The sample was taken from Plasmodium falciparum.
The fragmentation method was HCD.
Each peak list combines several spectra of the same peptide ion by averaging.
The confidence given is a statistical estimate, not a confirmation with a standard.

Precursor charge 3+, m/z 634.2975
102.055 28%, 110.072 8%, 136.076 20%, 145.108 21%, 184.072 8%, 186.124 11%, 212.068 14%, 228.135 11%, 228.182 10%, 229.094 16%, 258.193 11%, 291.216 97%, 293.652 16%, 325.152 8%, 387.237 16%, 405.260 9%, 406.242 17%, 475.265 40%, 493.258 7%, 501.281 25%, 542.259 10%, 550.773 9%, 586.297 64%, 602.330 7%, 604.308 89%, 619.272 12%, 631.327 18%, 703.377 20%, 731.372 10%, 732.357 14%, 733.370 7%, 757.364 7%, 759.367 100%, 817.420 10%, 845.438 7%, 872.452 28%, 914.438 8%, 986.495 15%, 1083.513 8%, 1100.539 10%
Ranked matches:
* (+144.10)-IENEELNNVES(+79.97)DK(+144.10), almost certain
Mods: an iTRAQ 4-plex tag on the N-terminus, phosphorylation on S11 and an iTRAQ 4-plex tag on K13 | Elemental formula: C70[13C]6H126N19[15N]2O33P | Calculated mass: 1899.8707 Da | Bond coverage: 9 of 12 | Residues whose order the peaks leave open: V9-S11
Peak identities:
102.055 28% (immonium E), 110.072 8% (unassigned), 136.076 20% (unassigned), 145.108 21% (intact tag), 184.072 8% (unassigned), 186.124 11% (unassigned), 212.068 14% (unassigned), 228.135 11% (LN internal), 228.182 10% (unassigned), 229.094 16% (NN internal), 258.193 11% (b1), 291.216 97% (y1), 293.652 16% (unassigned), 325.152 8% (unassigned), 387.237 16% (b2), 405.260 9% (unassigned), 406.242 17% (y2), 475.265 40% (y3-H3PO4), 493.258 7% (unassigned), 501.281 25% (b3), 542.259 10% (unassigned), 550.773 9% (unassigned), 586.297 64% (unassigned), 602.330 7% (unassigned), 604.308 89% (y4-H3PO4), 619.272 12% (unassigned), 631.327 18% (unassigned), 703.377 20% (y5-H3PO4), 731.372 10% (a5), 732.357 14% (unassigned), 733.370 7% (unassigned), 757.364 7% (unassigned), 759.367 100% (b5), 817.420 10% (y6-H3PO4), 845.438 7% (unassigned), 872.452 28% (b6), 914.438 8% (unassigned), 986.495 15% (b7), 1083.513 8% (b8-NH3), 1100.539 10% (b8)